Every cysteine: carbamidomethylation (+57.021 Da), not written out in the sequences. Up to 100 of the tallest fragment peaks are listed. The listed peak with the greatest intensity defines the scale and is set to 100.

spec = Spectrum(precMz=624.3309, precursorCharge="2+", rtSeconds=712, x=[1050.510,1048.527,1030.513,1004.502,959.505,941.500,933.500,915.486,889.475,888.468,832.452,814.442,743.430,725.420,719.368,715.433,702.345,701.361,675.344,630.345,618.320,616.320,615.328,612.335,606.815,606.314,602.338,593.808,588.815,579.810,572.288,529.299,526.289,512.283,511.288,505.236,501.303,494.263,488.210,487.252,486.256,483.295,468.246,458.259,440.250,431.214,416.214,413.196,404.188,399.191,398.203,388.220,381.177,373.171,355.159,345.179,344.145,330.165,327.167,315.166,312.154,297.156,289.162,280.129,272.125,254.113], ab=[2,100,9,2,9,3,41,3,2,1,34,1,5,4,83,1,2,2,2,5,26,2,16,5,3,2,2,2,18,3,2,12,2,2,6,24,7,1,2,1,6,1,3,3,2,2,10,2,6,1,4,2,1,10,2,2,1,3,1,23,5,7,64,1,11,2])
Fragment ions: y(2) = 289.162, y(3) = 404.188, y(4) = 505.236, y(5) = 618.320, y(6) = 719.368, y(7) = 832.452, y(8) = 933.500, y(9) = 1048.527, y(10)(2+) = 588.815, b(3) = 315.166, b(4) = 416.214, b(5) = 529.299, b(6) = 630.345, b(7) = 743.430, b(9) = 959.505, y(4)-NH3 = 488.210, y(6)-H2O = 701.361, y(6)-NH3 = 702.345, y(7)-H2O = 814.442, y(8)-H2O = 915.486, y(9)-H2O = 1030.513, y(10)-H2O(2+) = 579.810, b(3)-H2O = 297.156, b(4)-H2O = 398.203, b(4)-NH3 = 399.191, b(5)-H2O = 511.288, b(6)-H2O = 612.335, b(7)-H2O = 725.420, b(9)-H2O = 941.500, a(4) = 388.220, a(5) = 501.303, a(7) = 715.433, precursor-H2O(2+) = 615.328, int DTL-H2O = 312.154, int KDT-H2O = 327.167, int DTL = 330.165, int KDT = 345.179, int DTLT = 431.214, int KDTL = 458.259
Sequences that fit: {"AKDTLTITDNR": "very high, 99%"}
Mods: none
Precursor error: -3.6 ppm
Cleavages seen: 9 of 10
Precursor neutral mass: 1246.647 Da
Order not shown by the fragments: N10-R11

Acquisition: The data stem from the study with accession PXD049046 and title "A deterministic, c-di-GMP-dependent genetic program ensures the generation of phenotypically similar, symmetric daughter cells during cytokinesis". The sample material stems from Myxococcus xanthus. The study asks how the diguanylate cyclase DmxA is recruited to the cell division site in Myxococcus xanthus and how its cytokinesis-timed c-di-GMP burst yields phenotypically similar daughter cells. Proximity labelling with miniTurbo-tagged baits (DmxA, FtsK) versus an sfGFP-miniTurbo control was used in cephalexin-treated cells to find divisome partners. Experimental condition: material: cells; treatment: biotin 100 µM and cephalexin 35 µg/ml; time: 4 h; medium: 1% CTT liquid medium; extract: streptavidin enrichment of biotinylated proteins, on-bead tryptic digest. Protease used: trypsin. Acquired on Orbitrap Exploris 480 with HCD.